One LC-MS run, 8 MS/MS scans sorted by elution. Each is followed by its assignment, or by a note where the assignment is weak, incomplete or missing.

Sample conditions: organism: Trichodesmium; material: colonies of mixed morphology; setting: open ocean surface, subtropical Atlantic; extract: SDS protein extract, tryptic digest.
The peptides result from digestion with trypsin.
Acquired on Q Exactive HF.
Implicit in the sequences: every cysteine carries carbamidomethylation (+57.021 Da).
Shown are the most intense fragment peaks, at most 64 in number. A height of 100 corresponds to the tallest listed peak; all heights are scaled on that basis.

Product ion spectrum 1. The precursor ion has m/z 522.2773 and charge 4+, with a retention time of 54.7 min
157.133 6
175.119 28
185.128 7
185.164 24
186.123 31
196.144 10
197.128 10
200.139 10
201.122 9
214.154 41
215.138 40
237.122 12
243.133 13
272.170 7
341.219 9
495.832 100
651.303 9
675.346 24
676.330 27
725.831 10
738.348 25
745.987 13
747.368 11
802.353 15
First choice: unidentified

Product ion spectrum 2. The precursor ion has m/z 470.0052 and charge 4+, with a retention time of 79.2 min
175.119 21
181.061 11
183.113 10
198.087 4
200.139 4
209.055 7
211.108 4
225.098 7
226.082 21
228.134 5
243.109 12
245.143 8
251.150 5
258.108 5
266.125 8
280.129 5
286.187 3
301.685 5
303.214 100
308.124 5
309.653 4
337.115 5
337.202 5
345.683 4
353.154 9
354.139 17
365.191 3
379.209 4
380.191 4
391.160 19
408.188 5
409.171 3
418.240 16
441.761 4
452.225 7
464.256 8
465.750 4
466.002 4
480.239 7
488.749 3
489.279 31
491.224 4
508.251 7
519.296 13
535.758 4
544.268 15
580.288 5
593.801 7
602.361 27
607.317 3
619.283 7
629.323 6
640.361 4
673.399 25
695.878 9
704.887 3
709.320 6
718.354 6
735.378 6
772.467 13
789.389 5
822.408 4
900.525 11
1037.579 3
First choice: unidentified

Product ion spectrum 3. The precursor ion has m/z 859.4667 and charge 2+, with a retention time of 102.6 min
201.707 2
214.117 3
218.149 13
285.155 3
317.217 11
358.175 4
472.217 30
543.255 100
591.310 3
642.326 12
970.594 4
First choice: AWDLGVATMKKGEIAK
Confidence: 45%
Peak annotations:
y2: 218.149
internal-WDLG: 472.217
b5: 543.255
b6: 642.326

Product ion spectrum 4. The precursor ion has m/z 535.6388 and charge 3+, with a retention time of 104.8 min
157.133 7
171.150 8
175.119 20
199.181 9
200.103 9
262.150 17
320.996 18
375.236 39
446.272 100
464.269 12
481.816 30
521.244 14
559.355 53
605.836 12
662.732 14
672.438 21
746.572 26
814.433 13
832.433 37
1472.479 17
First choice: GFGTEILSQLIALSR
Confidence: 90%
Formula: C72H121N19O22
Monoisotopic mass: 1603.8934 Da
Peak annotations:
y1: 175.119
y2: 262.150
y3: 375.236
y4: 446.272
y5: 559.355
y6: 672.438

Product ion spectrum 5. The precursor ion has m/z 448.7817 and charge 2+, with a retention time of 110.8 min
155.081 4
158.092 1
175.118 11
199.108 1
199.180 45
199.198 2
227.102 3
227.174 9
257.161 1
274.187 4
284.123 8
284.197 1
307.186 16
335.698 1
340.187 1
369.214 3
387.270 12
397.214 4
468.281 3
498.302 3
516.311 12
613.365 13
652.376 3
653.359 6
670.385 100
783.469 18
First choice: LLGPELVR
Confidence: 98%
Formula: C41H73N11O11
Monoisotopic mass: 895.5491 Da
Peak annotations:
internal-GP: 155.081
y1-NH3: 158.092
y1: 175.118
internal-PE-CO: 199.108
a2: 199.180
internal-PE: 227.102
b2: 227.174
y2-NH3: 257.161
y2: 274.187
internal-GPE: 284.123
b3: 284.197
y5(2+): 307.186
y6(2+): 335.698
internal-PEL: 340.187
y3: 387.270
y4-H2O: 498.302
y4: 516.311
y5: 613.365
y6-H2O: 652.376
y6-NH3: 653.359
y6: 670.385
y7: 783.469

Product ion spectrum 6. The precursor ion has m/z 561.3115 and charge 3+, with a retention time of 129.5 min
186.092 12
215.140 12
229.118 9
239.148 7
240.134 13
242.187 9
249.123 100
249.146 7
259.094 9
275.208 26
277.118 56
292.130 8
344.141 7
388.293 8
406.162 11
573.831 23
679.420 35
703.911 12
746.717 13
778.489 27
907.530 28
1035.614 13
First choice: FEEIQKEVSGFIKK
Confidence: 95%
Formula: C78H124N18O23
Monoisotopic mass: 1680.9087 Da
Peak annotations:
internal-EV: 229.118
internal-IK: 242.187
a2: 249.123
internal-EE: 259.094
y2: 275.208
b2: 277.118
internal-SGF: 292.130
y3: 388.293
b3: 406.162
y10-NH3(2+): 573.831
y6: 679.420
y7: 778.489
y8: 907.530
y9: 1035.614

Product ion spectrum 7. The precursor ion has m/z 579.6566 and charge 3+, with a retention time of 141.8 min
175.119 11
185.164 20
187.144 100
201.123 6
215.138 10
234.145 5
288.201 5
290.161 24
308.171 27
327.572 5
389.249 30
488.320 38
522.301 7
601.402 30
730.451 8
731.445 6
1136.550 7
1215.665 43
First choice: no peptide assigned

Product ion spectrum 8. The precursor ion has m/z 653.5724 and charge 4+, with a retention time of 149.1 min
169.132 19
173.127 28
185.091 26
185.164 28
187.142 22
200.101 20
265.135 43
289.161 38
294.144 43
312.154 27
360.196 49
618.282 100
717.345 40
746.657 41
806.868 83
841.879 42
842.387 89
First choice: SPNYRENIWDHAAGAIVVEEAGGR
Confidence: 90%
Formula: C113H171N35O37
Monoisotopic mass: 2610.2575 Da
Peak annotations:
b2: 185.091
internal-AAG: 200.101
y3: 289.161
y4: 360.196
y6: 618.282
y7: 717.345
b15(2+): 841.879